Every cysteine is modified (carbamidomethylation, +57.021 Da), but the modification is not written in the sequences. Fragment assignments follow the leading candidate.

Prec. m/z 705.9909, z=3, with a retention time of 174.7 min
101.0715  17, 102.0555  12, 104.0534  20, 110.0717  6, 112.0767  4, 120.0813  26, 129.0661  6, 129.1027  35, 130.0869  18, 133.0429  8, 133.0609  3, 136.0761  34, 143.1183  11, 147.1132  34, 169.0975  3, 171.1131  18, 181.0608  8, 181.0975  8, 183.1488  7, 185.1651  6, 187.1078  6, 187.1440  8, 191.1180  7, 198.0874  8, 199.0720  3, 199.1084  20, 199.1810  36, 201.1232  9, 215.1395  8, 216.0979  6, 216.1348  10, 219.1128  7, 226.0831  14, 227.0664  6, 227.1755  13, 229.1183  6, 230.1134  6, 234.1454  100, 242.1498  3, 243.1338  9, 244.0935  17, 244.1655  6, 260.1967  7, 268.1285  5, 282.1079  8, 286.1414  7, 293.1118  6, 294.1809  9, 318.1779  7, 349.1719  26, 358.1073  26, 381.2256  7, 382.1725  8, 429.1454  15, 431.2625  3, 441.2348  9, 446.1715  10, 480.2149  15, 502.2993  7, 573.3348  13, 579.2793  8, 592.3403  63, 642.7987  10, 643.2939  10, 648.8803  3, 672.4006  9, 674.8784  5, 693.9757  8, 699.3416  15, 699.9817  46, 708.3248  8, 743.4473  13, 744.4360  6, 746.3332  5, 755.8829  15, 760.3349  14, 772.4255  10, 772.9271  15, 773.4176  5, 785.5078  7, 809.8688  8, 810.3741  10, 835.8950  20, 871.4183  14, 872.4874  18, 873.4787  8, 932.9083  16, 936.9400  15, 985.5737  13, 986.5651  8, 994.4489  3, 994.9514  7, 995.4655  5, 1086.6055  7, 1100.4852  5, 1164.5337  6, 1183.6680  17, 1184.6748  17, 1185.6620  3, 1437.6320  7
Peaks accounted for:
147.1132 → y1
234.1454 → y2
349.1719 → y3
480.2149 → y4
579.2793 → y5
708.3248 → y6
642.7987 → y10²⁺
699.3416 → y11²⁺
755.8829 → y12²⁺
835.8950 → y13²⁺
871.4183 → y14²⁺
936.9400 → y15²⁺
994.4489 → y16²⁺
244.0935 → b2
446.1715 → b4
129.1027 → y1-H2O
130.0869 → y1-NH3
216.1348 → y2-H2O
226.0831 → b2-H2O
227.0664 → b2-NH3
358.1073 → b3-NH3
429.1454 → b4-NH3
1100.4852 → b9-NH3
760.3349 → b12-H2O²⁺
809.8688 → b13-H2O²⁺
932.9083 → b15-H2O²⁺
101.0715 → a1
216.0979 → a2
699.9817 → precursor-H2O³⁺
199.1810 → LI-CO internal
201.1232 → EV-CO internal
227.1755 → LI internal
229.1183 → EV internal
293.1118 → EY internal
102.0555 → imm(E)
104.0534 → imm(M)
133.0429 → imm(C(cam))
136.0761 → imm(Y)
810.3741 → b13-H2O²⁺ isotope
994.9514 → y16²⁺ isotope
Peptide matches:
1. QDMACLIREYQEVMN[+0.9840]SK	99%
Modified residues: deamidation on N15; Calculated monoisotopic mass: 2114.9435 Da; Share of listed intensity explained: 56%; Cleavages seen: 13 of 16; Precursor neutral mass: 2114.951 Da

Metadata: The sample analysed here came from Homo sapiens. Digestion protease: trypsin. The peptide ions were fragmented by HCD.